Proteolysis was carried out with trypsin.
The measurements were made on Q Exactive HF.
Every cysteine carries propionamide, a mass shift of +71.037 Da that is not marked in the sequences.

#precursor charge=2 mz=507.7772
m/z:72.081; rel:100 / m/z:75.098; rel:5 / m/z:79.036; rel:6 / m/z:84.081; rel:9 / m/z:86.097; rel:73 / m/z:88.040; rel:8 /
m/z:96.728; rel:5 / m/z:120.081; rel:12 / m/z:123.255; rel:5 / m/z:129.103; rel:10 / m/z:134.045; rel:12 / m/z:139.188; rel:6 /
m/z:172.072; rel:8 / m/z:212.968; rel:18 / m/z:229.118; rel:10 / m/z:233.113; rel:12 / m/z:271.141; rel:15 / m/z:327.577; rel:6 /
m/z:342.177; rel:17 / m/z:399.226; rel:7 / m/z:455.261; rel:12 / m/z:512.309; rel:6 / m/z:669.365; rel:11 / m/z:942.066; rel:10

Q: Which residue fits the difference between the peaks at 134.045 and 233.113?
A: The step is 99.068; valine (V) has residue mass 99.068 and matches it.

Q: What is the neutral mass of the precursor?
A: 1013.540 Da, which is the difference m/z − 1.00728 multiplied by 2.

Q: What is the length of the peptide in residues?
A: Its length is 10 residues.

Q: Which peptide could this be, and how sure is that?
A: NGVAIVDIVD
Est. probability: 99%

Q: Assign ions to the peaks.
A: 72.08 = immonium V, 86.10 = immonium L/I, 342.18 = b4, 271.14 = b3, 134.05 = y1, 233.11 = y2, 455.26 = b5, 229.12 = int(DI), 172.07 = b2, 88.04 = immonium D, 399.23 = int(AIVD)

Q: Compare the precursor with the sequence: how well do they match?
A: Theoretical m/z 507.7769; mass error +0.5 ppm.